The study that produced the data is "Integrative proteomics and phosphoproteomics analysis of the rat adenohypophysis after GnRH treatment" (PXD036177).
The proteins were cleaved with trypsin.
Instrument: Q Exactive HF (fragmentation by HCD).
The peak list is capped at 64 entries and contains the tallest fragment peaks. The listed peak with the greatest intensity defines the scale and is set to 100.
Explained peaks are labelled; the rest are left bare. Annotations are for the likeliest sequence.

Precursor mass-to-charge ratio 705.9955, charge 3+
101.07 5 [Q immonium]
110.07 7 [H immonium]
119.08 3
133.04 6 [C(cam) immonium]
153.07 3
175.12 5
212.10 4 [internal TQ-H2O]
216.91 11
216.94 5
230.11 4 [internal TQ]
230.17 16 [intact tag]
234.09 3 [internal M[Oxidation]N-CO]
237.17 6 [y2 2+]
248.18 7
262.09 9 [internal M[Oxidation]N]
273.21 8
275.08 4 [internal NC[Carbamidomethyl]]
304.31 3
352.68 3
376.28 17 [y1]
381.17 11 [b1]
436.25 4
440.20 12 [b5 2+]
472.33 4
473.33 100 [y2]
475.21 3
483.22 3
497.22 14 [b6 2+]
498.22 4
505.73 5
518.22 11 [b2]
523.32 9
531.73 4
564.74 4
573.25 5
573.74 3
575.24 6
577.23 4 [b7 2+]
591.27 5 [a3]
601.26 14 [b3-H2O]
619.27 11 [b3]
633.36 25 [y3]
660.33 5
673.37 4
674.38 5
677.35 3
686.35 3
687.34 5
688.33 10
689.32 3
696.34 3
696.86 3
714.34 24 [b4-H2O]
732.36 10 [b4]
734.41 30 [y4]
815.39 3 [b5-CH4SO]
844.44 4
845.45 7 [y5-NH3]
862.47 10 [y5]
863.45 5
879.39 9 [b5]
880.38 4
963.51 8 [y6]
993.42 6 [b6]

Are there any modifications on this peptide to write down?
Affirmative: a TMT 6/10/11-plex tag on the N-terminus, trioxidation on C1, oxidation on M5, carbamidomethylation on C7, carbamidomethylation on C11 and a TMT 6/10/11-plex tag on K13.

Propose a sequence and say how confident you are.
#1 [TMT6plex]-C[Trioxidation]HTIM[Oxidation]NC[Carbamidomethyl]TQTC[Carbamidomethyl]PK[TMT6plex] - 90%